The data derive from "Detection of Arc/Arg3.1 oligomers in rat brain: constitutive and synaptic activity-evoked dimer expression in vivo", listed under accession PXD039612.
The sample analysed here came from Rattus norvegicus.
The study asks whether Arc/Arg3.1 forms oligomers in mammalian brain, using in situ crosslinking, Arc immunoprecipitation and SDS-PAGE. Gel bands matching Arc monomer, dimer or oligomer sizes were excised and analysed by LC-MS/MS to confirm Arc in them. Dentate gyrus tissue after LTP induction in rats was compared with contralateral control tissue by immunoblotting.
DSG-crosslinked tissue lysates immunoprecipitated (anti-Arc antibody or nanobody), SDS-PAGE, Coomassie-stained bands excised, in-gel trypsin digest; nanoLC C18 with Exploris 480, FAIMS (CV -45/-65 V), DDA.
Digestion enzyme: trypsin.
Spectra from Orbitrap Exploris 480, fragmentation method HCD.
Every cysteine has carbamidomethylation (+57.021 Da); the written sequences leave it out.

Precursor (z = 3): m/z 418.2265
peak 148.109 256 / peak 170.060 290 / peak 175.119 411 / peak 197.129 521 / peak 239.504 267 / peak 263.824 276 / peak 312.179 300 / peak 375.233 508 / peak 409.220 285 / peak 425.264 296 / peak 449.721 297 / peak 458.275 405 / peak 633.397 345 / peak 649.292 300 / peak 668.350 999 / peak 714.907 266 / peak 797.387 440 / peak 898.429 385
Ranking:
  QLLTENELHR, probability 99%
Modifications: none
Mass error: +0.4 ppm
Share of listed intensity explained: 46%
Bond coverage: 6 of 9
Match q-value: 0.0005
Protein: Protein HEXIM1 (Hexim1, Q5M9G1)
Residues: 335-344
Neutral mass: 1251.658 Da
Residues the ladder does not order: Q1-L3, N6-E7
Peak identities:
ion	m/z
y1	175.119
y2	312.179
y3	425.264
y7^2	449.721
y5	668.350
y6	797.387
y7	898.429